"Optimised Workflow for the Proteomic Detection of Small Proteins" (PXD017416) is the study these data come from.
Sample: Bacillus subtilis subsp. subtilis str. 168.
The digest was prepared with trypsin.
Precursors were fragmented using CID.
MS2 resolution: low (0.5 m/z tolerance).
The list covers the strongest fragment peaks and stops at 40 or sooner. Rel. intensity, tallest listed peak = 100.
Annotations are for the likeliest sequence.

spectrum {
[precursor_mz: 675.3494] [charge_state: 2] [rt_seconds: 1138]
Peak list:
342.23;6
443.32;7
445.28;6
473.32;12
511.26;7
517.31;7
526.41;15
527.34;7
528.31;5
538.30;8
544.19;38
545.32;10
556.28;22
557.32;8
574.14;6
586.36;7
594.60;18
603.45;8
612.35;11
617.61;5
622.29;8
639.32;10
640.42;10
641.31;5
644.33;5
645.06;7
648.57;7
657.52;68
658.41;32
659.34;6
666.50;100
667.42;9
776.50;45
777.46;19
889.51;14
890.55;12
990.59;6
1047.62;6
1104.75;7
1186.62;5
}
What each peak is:
* 517.31 = y5
* 776.50 = y8 +TGT
* 889.51 = y9 +I
* 445.28 = y9^2
* 990.59 = y10 +T
* 1047.62 = y11 +G
* 1104.75 = y12 +G
* 603.45 = y13^2 +T
* 544.19 = y12-H2O^2
* 594.60 = y13-H2O^2
* 342.23 = b5-H2O
* 556.28 = b7-H2O
* 657.52 = b8-H2O or y7-H2O
* 666.50 = parent-H2O^2
* 557.32 = b7-H2O iso1
* 777.46 = y8 iso1
Best hit: SGTGGTITGTGEALK (confidence 0.99)
Modifications: none
Molecular formula: C55H96N16O23
Calculated monoisotopic mass: 1348.6834 Da
Precursor mass error: +0.6 ppm
Bonds covered: 7 of 14
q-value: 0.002
Protein's organism: Bacillus subtilis
Precursor neutral mass: 1348.684 Da
Peptide ends: one end was not made by the enzyme
Order not shown by the fragments: S1-G2, T8-T10, G11-K15